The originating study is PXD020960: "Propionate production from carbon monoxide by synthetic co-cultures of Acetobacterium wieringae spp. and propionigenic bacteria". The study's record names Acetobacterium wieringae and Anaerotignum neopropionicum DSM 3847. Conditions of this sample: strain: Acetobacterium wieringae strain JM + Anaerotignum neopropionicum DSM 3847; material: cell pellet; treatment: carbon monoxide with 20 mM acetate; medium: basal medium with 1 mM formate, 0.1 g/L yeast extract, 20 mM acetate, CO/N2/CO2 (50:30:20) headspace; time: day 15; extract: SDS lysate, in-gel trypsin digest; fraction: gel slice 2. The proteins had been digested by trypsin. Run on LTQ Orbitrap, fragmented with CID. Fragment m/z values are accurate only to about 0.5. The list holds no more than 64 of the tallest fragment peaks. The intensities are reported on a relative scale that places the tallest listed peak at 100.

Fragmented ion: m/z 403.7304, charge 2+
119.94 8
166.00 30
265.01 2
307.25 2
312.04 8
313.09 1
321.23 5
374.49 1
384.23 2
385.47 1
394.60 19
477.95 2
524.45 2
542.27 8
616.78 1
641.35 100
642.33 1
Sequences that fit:
1. RGVAGTVF (0.98)
Formula: C36H59N11O10
Monoisotopic mass: 805.4446 Da
Error: +2.0 ppm
Cleavages seen: 3 of 7
Source protein: phosphoenolpyruvate--glycerone phosphotransferase (dhaK_1, A0A1F2PKU9)
Residues: 148-155
Species: Acetobacterium wieringae
Order taken from the database: R1-A4, G5-T6
Ions assigned: 119.94 (Imm-F), 166.00 (y1), 312.04 (b7-H2O²⁺), 321.23 (b7²⁺), 384.23 (b4), 394.60 (prec-H2O²⁺), 542.27 (b6), 641.35 (b7), 642.33 (b7+i)